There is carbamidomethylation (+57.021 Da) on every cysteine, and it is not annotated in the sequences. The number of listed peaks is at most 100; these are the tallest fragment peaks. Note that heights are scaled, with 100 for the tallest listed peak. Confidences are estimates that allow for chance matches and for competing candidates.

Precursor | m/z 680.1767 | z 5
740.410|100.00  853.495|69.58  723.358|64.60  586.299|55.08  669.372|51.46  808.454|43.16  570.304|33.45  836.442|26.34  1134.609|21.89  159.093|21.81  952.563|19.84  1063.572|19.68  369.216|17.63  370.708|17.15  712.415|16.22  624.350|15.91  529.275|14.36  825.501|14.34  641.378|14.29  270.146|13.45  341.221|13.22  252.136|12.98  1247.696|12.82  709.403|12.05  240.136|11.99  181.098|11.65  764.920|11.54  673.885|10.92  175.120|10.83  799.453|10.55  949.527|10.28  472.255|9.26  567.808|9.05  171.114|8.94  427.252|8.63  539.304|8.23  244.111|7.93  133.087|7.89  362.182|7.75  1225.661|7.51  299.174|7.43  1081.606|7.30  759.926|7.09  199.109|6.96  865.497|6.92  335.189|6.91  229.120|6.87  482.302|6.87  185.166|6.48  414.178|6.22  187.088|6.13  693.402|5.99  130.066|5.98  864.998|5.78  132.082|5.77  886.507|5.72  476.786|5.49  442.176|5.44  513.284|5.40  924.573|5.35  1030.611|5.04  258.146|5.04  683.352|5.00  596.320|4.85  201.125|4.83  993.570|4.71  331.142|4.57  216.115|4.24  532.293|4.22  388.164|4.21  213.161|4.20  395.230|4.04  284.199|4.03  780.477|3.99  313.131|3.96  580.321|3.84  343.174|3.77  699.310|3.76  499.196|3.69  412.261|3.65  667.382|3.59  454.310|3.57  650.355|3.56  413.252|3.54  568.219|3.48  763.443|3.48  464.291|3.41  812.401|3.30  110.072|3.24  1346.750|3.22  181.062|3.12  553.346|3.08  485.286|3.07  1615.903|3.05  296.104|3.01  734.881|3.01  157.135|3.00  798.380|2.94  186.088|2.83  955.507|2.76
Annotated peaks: 175.120 -> y1, 472.255 -> y4, 529.275 -> y5, 586.299 -> y6, 723.358 -> y7, 362.182 -> y7^2, 836.442 -> y8, 949.527 -> y9, 1063.572 -> y10, 532.293 -> y10^2, 1134.609 -> y11, 567.808 -> y11^2, 1247.696 -> y12, 624.350 -> y12^2, 1346.750 -> y13, 673.885 -> y13^2, 709.403 -> y14^2, 759.926 -> y15^2, 1615.903 -> y16, 808.454 -> y16^2, 539.304 -> y16^3, 864.998 -> y17^2, 993.570 -> y20^2, 343.174 -> b3, 513.284 -> b5, 570.304 -> b6, 669.372 -> b7, 335.189 -> b7^2, 740.410 -> b8, 370.708 -> b8^2, 853.495 -> b9, 427.252 -> b9^2, 952.563 -> b10, 476.786 -> b10^2, 1081.606 -> b11, 1225.661 -> b13, 734.881 -> b15^2, 799.453 -> y16-H2O^2, 485.286 -> a5, 641.378 -> a7, 712.415 -> a8, 825.501 -> a9, 924.573 -> a10, 171.114 -> internal-GL, 181.098 -> internal-PT-H2O, 185.166 -> internal-LV-CO, 186.088 -> internal-AN, 199.109 -> internal-PT, 201.125 -> internal-SL, 213.161 -> internal-LV, 216.115 -> internal-GW-CO, 229.120 -> internal-VE, 240.136 -> internal-GSL-H2O, 244.111 -> internal-GW, 252.136 -> internal-PTA-H2O, 258.146 -> internal-GSL, 270.146 -> internal-PTA, 284.199 -> internal-VAL, 299.174 -> internal-IAN, 313.131 -> internal-SGW-H2O, 331.142 -> internal-SGW, 341.221 -> internal-NLL, 369.216 -> internal-PTAV, 388.164 -> internal-SGWG, 412.261 -> internal-IANL, 482.302 -> internal-PTAVI, 110.072 -> H immonium, 159.093 -> W immonium, 865.497 -> y17^2 M+1
Putative peptide: RGEGLGVALVESGWGSLLPTAVIANLLHGGPAER (confidence 0.99)
Modifications: none
Elemental formula: C151H246N44O45
Monoisotopic mass: 3395.8314 Da
Intensity explained: 88%
Source protein: Amyloid-beta A4 precursor protein-binding family A member 3 (APBA3, O96018)
Observed mass: 3395.847 Da
Residues whose order the peaks leave open: R1-E3, G4-L5, S12-G13, S16-L17, P31-E33

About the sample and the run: The sample was sourced from Homo sapiens. Protease for the digest: trypsin. Ion dissociation was performed by HCD.